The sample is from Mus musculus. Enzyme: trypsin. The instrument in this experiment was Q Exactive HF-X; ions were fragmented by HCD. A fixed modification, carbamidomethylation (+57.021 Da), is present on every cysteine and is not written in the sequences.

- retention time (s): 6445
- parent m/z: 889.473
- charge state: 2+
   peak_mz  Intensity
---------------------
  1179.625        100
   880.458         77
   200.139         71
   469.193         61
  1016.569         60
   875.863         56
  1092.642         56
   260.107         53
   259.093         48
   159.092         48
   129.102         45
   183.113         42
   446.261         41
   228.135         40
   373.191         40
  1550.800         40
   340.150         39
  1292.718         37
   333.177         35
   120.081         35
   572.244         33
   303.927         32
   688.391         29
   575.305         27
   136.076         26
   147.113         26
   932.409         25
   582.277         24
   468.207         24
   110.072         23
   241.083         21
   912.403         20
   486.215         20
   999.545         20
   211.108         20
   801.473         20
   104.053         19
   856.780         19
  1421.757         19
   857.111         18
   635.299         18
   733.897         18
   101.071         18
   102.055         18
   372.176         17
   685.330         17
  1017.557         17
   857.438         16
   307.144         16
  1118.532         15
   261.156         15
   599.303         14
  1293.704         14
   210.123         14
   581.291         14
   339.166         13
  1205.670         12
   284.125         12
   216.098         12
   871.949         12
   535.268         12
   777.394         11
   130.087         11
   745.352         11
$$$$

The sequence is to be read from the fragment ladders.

Neutral mass 1776.931 Da (precursor m/z 889.473, 2+).

The y series goes from the C-terminus, and its starting value is water plus a proton (19.018):
y1 147.113: +128.095 = K
y? 333.177: +186.064 = a gap that may be W, or A + D, or E + G (this step gives no order)
y? 446.261: +113.084 = L/I
y? 575.305: +129.044 = E
y? 688.391: +113.086 = L/I
y? 801.473: +113.082 = L/I
y? 1016.569: +215.096 = a gap that may be N + T, or Q + S (this step gives no order)
y? 1179.625: +163.056 = Y
y? 1292.718: +113.093 = L/I
y? 1421.757: +129.039 = E
y? 1550.800: +129.043 = E
Delta mass, final y ion to intact peptide (MH+): 227.14 = a gap that may be A + R, or L/I + N, or Q + V (this step gives no order)

Start at 1.007 (a proton) and follow the b series from the N-terminus:
b2 228.135: +227.128 = a gap that may be A + R, or L/I + N, or Q + V (this step gives no order)
b4 486.215: +258.080 = maybe E + E
b5 599.303: +113.088 = L/I

So far the sequence reads <gap 227.128>EELY<gap 215.096>LLEL<gap 186.064>K, with masses in place of the unread parts. Read L as L or I.

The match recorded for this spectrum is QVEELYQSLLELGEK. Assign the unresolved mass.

Gap 227.128 -> QV (227.127)
Gap 215.096 -> QS (215.091)
Gap 186.064 -> GE (186.064)
The peptide's calculated mass is 1776.915 Da.

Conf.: 90%
Marked peaks:
mz,ion
147.113,y1
333.177,y3
446.261,y4
575.305,y5
688.391,y6
801.473,y7
1016.569,y9
1179.625,y10
1292.718,y11
1421.757,y12
1550.800,y13
228.135,b2
486.215,b4
599.303,b5
129.102,y1-H2O
130.087,y1-NH3
999.545,y9-NH3
210.123,b2-H2O
211.108,b2-NH3
339.166,b3-H2O
340.150,b3-NH3
468.207,b4-H2O
469.193,b4-NH3
581.291,b5-H2O
582.277,b5-NH3
745.352,b6-NH3
101.071,a1
200.139,a2
880.458,precursor-H2O²⁺
216.098,QS internal
241.083,EE-H2O internal
259.093,EE internal
372.176,EEL internal
102.055,E immonium
136.076,Y immonium